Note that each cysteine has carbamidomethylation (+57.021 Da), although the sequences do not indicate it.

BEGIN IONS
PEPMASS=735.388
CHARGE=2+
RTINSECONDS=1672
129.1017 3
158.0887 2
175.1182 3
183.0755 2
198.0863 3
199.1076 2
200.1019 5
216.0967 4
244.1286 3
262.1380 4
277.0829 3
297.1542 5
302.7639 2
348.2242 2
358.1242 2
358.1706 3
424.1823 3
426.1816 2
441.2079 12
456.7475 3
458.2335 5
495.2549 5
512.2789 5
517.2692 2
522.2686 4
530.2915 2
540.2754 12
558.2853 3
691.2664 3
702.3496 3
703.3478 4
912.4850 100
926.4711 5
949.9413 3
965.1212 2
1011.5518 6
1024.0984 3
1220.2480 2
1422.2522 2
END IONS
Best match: SGVNTVPLGQAEAAR
Conf.: almost certain
Close rivals: none
Backbone bonds with an ion: 7 of 14
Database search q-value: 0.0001
Organism: Mycolicibacterium smegmatis
Ion assignments:
- 175.1182: y(1)+
- 198.0863: internal NT-H2O
- 200.1019: internal QA
- 216.0967: internal NT
- 244.1286: b(3)+
- 358.1706: b(4)+
- 441.2079: b(5)-H2O+
- 456.7475: y(9)++
- 517.2692: y(5)+
- 530.2915: a(6)+
- 540.2754: b(6)-H2O+
- 558.2853: b(6)+
- 702.3496: y(7)+
- 912.4850: y(9)+
- 1011.5518: y(10)+

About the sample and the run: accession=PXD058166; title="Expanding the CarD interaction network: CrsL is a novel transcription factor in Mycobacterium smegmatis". organism=Mycolicibacterium smegmatis. Conditions of this sample: material: cells; genotype: ApeB-FLAG; treatment: anhydrotetracycline induction; dose: 10 ng/mL anhydrotetracycline; time: stationary phase (24 h); medium: Middlebrook 7H9 with 0.2% glycerol and 0.05% Tween 80; extract: anti-FLAG immunoprecipitation eluate. The proteins were cleaved with trypsin. Instrument = Orbitrap Fusion Lumos; fragmentation = HCD.